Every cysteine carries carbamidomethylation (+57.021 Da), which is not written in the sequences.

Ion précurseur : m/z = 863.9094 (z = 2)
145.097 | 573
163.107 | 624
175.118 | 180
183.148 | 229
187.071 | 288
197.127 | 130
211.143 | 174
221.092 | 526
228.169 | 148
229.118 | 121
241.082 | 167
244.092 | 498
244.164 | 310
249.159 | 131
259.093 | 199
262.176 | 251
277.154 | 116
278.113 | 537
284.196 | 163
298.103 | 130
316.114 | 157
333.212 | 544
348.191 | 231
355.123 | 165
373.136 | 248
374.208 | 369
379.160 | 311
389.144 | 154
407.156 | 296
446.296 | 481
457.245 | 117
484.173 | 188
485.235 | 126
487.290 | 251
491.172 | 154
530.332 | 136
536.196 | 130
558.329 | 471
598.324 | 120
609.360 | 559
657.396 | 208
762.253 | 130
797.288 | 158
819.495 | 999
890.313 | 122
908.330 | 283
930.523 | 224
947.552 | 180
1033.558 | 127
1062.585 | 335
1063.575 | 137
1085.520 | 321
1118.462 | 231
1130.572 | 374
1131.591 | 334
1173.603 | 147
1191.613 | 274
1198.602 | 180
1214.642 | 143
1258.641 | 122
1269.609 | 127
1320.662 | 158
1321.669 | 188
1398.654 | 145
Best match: not identified
Observed mass: 1725.804 Da

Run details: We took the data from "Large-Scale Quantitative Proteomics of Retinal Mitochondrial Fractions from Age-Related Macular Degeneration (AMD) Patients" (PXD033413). Origin (species): Homo sapiens. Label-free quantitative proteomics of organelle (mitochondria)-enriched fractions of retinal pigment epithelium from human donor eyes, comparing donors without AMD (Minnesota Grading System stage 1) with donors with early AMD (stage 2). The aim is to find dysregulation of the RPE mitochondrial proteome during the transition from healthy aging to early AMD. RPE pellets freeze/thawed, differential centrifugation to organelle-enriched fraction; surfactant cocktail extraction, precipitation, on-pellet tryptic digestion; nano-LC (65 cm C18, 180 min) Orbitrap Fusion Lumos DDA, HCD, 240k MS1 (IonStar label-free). The sample: material: retinal pigment epithelium, organelle-enriched fraction; clinical group: no AMD (Minnesota Grading System stage 1). Digestion enzyme: trypsin. The data come from Orbitrap Fusion Lumos.